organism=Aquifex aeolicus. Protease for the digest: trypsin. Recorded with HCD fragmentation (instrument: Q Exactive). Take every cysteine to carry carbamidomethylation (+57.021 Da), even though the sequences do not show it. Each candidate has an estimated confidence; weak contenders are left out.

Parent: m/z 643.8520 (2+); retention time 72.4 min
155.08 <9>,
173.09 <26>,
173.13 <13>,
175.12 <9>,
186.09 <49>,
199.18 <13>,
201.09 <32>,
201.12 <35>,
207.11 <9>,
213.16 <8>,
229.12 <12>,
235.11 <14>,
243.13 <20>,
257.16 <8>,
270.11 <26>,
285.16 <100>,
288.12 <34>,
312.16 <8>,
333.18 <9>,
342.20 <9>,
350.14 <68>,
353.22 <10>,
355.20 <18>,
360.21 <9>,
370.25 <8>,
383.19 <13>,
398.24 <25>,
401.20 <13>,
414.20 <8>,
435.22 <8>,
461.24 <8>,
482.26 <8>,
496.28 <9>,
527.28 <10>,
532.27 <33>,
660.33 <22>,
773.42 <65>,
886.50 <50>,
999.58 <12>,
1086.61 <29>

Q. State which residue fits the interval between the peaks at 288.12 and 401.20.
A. The spacing comes out at 113.08. That corresponds to leucine or isoleucine (L/I), residue mass 113.08.

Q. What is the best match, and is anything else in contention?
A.
- AESLLLQAQEGK | secure

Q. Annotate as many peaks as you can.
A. 333.18 [y3 +EGK], 461.24 [y4 +Q], 532.27 [y5 +A], 660.33 [y6 +Q], 773.42 [y7 +L], 886.50 [y8 +L], 999.58 [y9 +L], 1086.61 [y10 +S], 201.09 [b2 +AE], 288.12 [b3 +S], 401.20 [b4 +L], 270.11 [b3-H2O], 383.19 [b4-H2O], 496.28 [b5-H2O], 173.09 [a2], 173.13 [SL-CO internal], 201.12 [SL internal]

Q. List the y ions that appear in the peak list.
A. y3, y4, y5, y6, y7, y8, y9 and y10.

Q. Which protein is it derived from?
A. PspA/IM30 family protein (aq_1345, O67361), residues 76 to 87.